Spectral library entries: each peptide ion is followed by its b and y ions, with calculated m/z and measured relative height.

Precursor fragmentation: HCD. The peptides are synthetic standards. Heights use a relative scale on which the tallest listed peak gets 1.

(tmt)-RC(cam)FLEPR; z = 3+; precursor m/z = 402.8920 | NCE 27
175.119[0.05] y1+
193.639[0.02] b1++
272.172[0.63] y2+
273.655[0.03] b2++
347.189[0.03] b3++
401.214[0.06] y3+
403.731[0.10] b4++
468.252[1.00] b5++
514.298[0.05] y4+
516.779[0.03] b6++
661.367[0.02] y5+

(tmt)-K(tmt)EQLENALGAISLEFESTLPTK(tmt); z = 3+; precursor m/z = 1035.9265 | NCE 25
376.276[0.04] y1+
477.323[0.01] y2+
543.832[0.01] b5++
574.376[1.00] y3+
600.853[0.01] b6++
636.372[0.04] b7++
687.460[0.20] y4+
692.914[0.10] b8++
721.424[0.06] b9++
756.943[0.23] b10++
788.508[0.12] y5+
813.485[0.36] b11++
857.001[0.18] b12++
875.540[0.21] y6+
913.543[0.09] b13++
978.064[0.41] b14++
1004.583[0.14] y7+
1051.599[0.21] b15++
1116.120[0.37] b16++
1151.651[0.18] y8+
1159.636[0.18] b17++
1200.699[0.03] b6+
1210.160[0.23] b18++
1266.702[0.58] b19++
1271.736[0.02] b7+
1280.694[0.13] y9+
1365.752[0.01] b21++
1384.820[0.03] b8+
1393.778[0.04] y10+
1441.842[0.01] b9+
1480.810[0.10] y11+
1512.879[0.02] b10+
1593.894[0.02] y12+
1625.963[0.03] b11+
1721.952[0.02] y14+

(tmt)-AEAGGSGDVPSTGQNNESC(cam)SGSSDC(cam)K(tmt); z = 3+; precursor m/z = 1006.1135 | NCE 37
301.207[0.04] b1+
376.276[0.08] y1+
430.250[0.08] b2+
501.287[0.05] b3+
536.306[0.26] y2+
558.308[0.04] b4+
615.330[0.06] b5+
651.333[0.08] y3+
702.362[0.05] b6+
738.365[0.12] y4+
759.383[0.03] b7+
825.397[0.08] y5+
874.410[1.00] b8+
882.419[0.18] y6+
969.451[0.19] y7+
973.479[0.50] b9+
1022.431[0.04] y17++
1129.482[0.09] y8+
1157.564[0.03] b11+
1216.514[0.14] y9+
1258.611[0.02] b12+
1345.556[0.04] y10+
1443.691[0.01] b14+

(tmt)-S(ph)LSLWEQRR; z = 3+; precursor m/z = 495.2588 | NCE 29
175.119[0.30] y1+
230.143[1.00] y3++
294.664[0.08] y4++
387.704[0.23] y5++
397.169[0.17] b1+
444.246[0.17] y6++
459.279[0.07] y3+
487.762[0.21] y7++
544.304[0.42] y8++
588.321[0.06] y4+
597.285[0.11] b3+
655.329[0.15] b8++
710.369[0.15] b4+
896.448[0.04] b5+
1025.491[0.08] b6+

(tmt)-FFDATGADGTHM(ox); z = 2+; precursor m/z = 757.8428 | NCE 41
166.053[0.08] y1+
303.112[0.17] y2+
377.239[0.34] b1+
404.160[0.01] y3+
461.181[0.02] y4+
524.307[0.18] b2+
639.334[1.00] b3+
710.371[0.31] b4+
811.419[0.21] b5+
868.440[0.30] b6+
939.477[0.13] b7+
1054.504[0.29] b8+
1111.526[0.17] b9+
1212.573[0.05] b10+

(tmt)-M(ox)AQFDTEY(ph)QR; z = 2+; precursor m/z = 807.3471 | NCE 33
175.119[0.33] y1+
303.178[0.06] y2+
377.206[0.21] b1+
448.243[0.09] b2+
546.207[0.24] y3+
576.301[0.11] b3+
675.250[0.06] y4+
723.370[0.06] b4+
776.297[1.00] y5+
838.397[0.24] b5+
891.324[0.11] y6+
939.444[0.03] b6+
1038.393[0.11] y7+
1068.487[0.08] b7+
1166.451[0.01] y8+
1237.489[0.14] y9+
1311.517[0.02] b8+
1439.575[0.02] b9+

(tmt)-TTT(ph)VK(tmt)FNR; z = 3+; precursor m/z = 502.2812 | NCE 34
175.119[0.82] y1+
289.162[0.13] y2+
331.218[0.18] b1+
397.248[0.38] y4++
432.266[0.09] b2+
436.230[0.12] y3+
446.782[1.00] y5++
535.307[0.13] b5++
608.841[0.12] b6++
665.862[0.17] b7++

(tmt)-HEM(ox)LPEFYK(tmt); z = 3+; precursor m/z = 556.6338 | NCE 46
184.118[0.14] b1++
248.639[0.49] b2++
322.157[0.42] b3++
367.229[0.88] b1+
376.276[0.51] y1+
496.272[1.00] b2+
513.297[0.02] y6++
539.339[0.42] y2+
643.307[0.30] b3+
686.407[0.25] y3+
756.391[0.07] b4+
815.450[0.09] y4+
912.503[0.06] y5+

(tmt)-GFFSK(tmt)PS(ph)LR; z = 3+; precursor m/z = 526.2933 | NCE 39
175.119[0.50] y1+
287.192[0.07] b1+
288.203[0.19] y2+
434.260[0.17] b2+
498.776[0.07] y6++
513.313[1.00] b5++
561.839[0.02] b6++
581.328[0.09] b3+
668.361[0.07] b4+
996.544[0.01] y6+

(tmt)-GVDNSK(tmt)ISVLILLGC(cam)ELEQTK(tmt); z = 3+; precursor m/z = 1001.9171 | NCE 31
376.276[0.18] y1+
386.260[0.02] b2+
477.323[0.13] y2+
501.287[0.10] b3+
530.314[0.02] b6++
586.856[0.09] b7++
605.382[0.14] y3+
630.372[0.04] b8++
679.906[0.21] b9++
710.389[0.03] y10++
734.425[0.17] y4+
736.448[0.48] b10++
766.931[0.02] y11++
792.990[0.71] b11++
847.509[0.12] y5+
849.532[1.00] b12++
906.074[0.50] b13++
934.585[0.17] b14++
976.551[0.09] y6+
1014.600[0.06] b15++
1079.121[0.17] b16++
1135.663[0.12] b17++
1136.582[0.15] y7+
1193.603[0.63] y8+
1200.185[0.13] b18++
1252.232[0.07] y18++
1264.214[0.10] b19++
1306.687[0.26] y9+
1314.738[0.08] b20++
1358.804[0.02] b9+
1419.771[0.15] y10+
1471.888[0.03] b10+
1532.856[0.05] y11+
1645.940[0.03] y12+

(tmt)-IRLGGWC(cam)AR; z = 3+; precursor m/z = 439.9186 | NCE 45
175.119[1.00] y1+
246.156[0.27] y2+
250.181[0.20] b2++
335.234[0.02] b4++
343.254[0.50] b1+
363.745[0.17] b5++
406.187[0.60] y3+
456.784[0.07] b6++
488.251[0.03] y8++
499.355[0.02] b2+
536.800[0.02] b7++
592.266[0.16] y4+
649.287[0.18] y5+
706.309[0.48] y6+
726.482[0.09] b5+
819.393[0.25] y7+
912.562[0.02] b6+

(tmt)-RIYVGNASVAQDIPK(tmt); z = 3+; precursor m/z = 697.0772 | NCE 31
237.168[0.10] y2++
376.276[0.26] y1+
386.271[0.02] b1+
415.253[0.01] y5++
466.779[0.03] b6++
473.328[1.00] y2+
502.298[0.07] b7++
545.814[0.21] b8++
595.348[0.18] b9++
630.867[0.16] b10++
694.896[0.10] b11++
701.440[0.13] y4+
714.406[0.02] y12++
752.409[0.42] b12++
808.952[0.06] b13++
829.498[0.07] y5+
900.535[0.08] y6+
1003.589[0.02] b7+
1090.621[0.04] b8+
1189.689[0.02] b9+
1260.726[0.02] b10+

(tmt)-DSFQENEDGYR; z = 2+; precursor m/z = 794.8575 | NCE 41
175.119[0.43] y1+
338.182[0.02] y2+
345.197[0.29] b1+
395.204[1.00] y3+
432.229[0.24] b2+
510.231[0.10] y4+
579.298[0.23] b3+
639.273[0.03] y5+
707.356[0.22] b4+
753.316[0.10] y6+
836.399[0.15] b5+
882.359[0.05] y7+
950.442[0.07] b6+
1010.417[0.02] y8+
1079.484[0.03] b7+
1157.486[0.02] y9+
1194.511[0.07] b8+
1244.518[0.16] y10+
1251.533[0.02] b9+

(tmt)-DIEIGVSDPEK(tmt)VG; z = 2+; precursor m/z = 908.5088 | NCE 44
345.197[1.00] b1+
458.281[0.26] b2+
532.366[0.11] y3+
587.324[0.55] b3+
661.408[0.03] y4+
700.408[0.09] b4+
757.429[0.16] b5+
758.461[0.22] y5+
856.498[0.03] b6+
943.530[0.02] b7+
1058.557[0.06] b8+